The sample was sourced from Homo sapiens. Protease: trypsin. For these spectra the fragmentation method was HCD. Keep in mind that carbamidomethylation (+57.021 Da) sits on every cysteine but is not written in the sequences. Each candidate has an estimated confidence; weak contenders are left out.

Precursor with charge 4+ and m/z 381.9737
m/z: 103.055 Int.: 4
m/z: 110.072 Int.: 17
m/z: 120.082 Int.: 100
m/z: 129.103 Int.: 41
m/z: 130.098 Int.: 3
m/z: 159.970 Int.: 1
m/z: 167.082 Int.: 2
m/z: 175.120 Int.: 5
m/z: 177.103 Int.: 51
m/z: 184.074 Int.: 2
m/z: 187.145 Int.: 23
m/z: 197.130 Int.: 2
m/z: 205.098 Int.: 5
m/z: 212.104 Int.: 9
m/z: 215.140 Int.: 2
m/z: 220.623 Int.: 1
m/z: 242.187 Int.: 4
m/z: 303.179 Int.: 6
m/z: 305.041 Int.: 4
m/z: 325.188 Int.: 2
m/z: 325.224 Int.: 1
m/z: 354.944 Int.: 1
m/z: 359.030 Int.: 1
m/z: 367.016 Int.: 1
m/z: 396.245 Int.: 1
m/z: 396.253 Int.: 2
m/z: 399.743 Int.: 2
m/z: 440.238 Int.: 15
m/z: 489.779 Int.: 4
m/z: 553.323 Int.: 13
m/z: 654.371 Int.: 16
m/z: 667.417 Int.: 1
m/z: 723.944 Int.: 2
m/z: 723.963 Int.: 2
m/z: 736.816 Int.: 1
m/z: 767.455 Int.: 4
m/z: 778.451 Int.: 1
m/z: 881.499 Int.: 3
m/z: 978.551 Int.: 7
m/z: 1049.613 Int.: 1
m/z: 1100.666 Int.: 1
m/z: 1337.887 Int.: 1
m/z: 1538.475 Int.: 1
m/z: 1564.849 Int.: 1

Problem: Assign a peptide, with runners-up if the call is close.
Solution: GFTLKPNLTIHQR
Confidence: 0.99

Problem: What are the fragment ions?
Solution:
immonium H	110.072
immonium F	120.082
y_1	175.120
a_2	177.103
int. TL-28	187.145
int. TL-18	197.130
b_2	205.098
int. PN	212.104
int. TL	215.140
y_3(2+)	220.623
int. LK	242.187
y_2	303.179
int. PNL	325.188
y_3	440.238
y_8(2+)	489.779
y_4	553.323
y_5	654.371
y_6	767.455
y_7	881.499
y_8	978.551

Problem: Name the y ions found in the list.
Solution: y1, y2, y3, y4, y5, y6, y7 and y8.

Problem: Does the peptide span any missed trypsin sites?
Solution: There are none.

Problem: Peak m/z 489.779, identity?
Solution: m/z 489.779 corresponds to y_8(2+), i.e. the last 8 residues (PNLTIHQR), charge 2+.